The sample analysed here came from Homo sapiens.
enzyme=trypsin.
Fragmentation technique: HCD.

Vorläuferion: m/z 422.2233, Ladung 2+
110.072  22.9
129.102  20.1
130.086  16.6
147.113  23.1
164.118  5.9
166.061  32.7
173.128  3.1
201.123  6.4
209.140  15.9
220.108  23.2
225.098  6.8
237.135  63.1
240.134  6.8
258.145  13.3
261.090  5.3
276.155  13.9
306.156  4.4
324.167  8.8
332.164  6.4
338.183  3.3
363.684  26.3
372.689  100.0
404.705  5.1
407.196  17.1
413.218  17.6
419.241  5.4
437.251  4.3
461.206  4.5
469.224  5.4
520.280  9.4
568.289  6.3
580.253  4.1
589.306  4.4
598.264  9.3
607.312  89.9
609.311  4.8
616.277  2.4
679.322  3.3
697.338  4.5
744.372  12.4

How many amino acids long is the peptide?
Residues: 7.

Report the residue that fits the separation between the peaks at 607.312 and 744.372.
Between the peaks lies a gap of 137.060, matching histidine (H), for which the residue mass is 137.059.

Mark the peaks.
ion	m/z
imm(H)	110.072
y1-H2O	129.102
y1-NH3	130.086
y1	147.113
internal SL-CO	173.128
internal SL	201.123
a2	209.140
internal HS	225.098
b2	237.135
y2-H2O	258.145
internal ME	261.090
y2	276.155
b3-H2O	306.156
b3	324.167
internal SLM	332.164
internal HSL	338.183
y6-H2O++	363.684
y6++	372.689
y3	407.196
prec-H2O++	413.218
b4-H2O	419.241
b4	437.251
internal SLME	461.206
internal HSLM	469.224
y4	520.280
b5	568.289
y5-H2O	589.306
y5	607.312
b6-H2O	679.322
b6	697.338
y6	744.372

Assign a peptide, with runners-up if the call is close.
{"VHSLMEK": "99%"}

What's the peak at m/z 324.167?
The signal at m/z 324.167 corresponds to b3, namely the first 3 residues (VHS), charge 1+.

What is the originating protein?
Regulator of G-protein signaling 8 (RGS8, P57771), residues 150 to 156.